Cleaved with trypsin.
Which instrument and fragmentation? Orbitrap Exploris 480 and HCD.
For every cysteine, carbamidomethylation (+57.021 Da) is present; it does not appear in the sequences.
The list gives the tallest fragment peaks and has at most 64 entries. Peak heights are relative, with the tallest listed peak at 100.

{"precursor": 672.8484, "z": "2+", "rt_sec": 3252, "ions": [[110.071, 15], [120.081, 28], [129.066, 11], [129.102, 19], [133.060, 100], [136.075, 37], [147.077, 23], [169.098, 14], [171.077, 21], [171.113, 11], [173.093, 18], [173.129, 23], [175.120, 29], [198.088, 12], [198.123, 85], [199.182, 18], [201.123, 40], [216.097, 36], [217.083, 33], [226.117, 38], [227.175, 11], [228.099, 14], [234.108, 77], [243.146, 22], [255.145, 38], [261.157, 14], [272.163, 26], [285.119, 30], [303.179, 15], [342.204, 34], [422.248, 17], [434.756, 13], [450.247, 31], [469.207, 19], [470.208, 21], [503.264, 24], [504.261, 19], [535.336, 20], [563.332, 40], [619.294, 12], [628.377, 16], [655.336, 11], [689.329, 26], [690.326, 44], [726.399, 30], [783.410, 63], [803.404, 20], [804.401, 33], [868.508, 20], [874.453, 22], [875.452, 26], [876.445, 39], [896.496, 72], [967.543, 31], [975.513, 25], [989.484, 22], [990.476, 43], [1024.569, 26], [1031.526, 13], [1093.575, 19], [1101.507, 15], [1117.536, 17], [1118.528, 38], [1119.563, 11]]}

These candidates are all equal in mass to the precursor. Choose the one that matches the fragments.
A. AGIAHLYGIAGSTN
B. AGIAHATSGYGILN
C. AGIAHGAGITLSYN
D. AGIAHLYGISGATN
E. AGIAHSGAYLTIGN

Answer: A, AGIAHLYGIAGSTN.

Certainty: very strong, 99%
Matched peaks: 133.060 y1; 234.108 y2; 896.496 b9; 783.410 b8; 563.332 b6; 136.075 immonium Y; 216.097 y2-H2O; 217.083 y2-NH3; 967.543 b10; 450.247 b5; 726.399 b7; 1024.569 b11; 868.508 a9; 535.336 a6; 1093.575 b12-H2O; 110.071 immonium H; 619.294 y7; 129.066 b2